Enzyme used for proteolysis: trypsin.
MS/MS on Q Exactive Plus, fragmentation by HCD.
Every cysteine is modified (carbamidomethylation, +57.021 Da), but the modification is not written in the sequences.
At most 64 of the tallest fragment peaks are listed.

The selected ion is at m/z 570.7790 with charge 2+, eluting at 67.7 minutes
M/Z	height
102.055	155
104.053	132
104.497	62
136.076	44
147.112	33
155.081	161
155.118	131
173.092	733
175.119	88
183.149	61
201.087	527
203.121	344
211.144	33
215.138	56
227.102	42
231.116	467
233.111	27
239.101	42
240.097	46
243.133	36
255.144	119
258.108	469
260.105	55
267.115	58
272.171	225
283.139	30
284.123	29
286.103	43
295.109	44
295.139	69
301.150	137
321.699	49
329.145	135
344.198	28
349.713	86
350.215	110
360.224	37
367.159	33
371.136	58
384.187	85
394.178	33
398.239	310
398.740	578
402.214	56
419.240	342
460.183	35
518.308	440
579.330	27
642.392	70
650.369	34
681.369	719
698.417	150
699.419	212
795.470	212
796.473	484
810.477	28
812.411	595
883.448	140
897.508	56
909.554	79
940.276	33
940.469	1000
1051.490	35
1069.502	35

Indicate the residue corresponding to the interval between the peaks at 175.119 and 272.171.
The step is 97.052; proline (P) has residue mass 97.053 and matches it.

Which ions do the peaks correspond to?
175.119 = y1 +R | 272.171 = y2 +P | 419.240 = y3 +F | 518.308 = y4 +V | 681.369 = y5 +Y | 812.411 = y6 +M | 883.448 = y7 +A | 940.469 = y8 +G | 1069.502 = y9 +E | 201.087 = b2 +AE | 258.108 = b3 +G | 329.145 = b4 +A | 460.183 = b5 +M | 255.144 = y2-17 | 402.214 = y3-17 | 240.097 = b3-18 | 173.092 = a2 | 301.150 = a4 | 260.105 = int. GAM | 267.115 = int. MY-28 | 295.109 = int. MY | 394.178 = int. MYV | 102.055 = immonium E | 104.053 = immonium M | 136.076 = immonium Y

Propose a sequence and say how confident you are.
AEGAMYVFPR
Probability: 0.99
Could also be: -
Likely interfering peptide: VMLPPGAIAAAK, 2+, precursor 569.84. Ions: 147.112 = y1 | 231.116 = b2 | 344.198 = b3 | 360.224 = y4 | 698.417 = y8 | 795.470 = y9